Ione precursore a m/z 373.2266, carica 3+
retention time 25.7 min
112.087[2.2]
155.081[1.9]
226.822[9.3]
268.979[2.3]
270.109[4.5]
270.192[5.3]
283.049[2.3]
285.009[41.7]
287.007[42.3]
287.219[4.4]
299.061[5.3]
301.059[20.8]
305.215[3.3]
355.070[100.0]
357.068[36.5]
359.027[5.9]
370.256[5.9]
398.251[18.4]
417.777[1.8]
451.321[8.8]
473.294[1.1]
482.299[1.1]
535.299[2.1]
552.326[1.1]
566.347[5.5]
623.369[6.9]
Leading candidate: RIQPGDK[TMTpro], secure
Mods: a TMTpro tag on K7
Theoretical neutral mass: 1116.6576 Da
Bond coverage: 5 of 6
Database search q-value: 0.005
Neutral mass: 1116.658 Da
Order not fixed by the main ion series: R1-I2
Fragment matches:
398.251 b3
451.321 y1
623.369 y3
370.256 a3
566.347 y2
270.192 b2
305.215 cleaved tag
112.087 imm. R-NH3
535.299 b5-NH3
552.326 b5

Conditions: The sample was digested using trypsin. Acquisition was done on Orbitrap Fusion Lumos.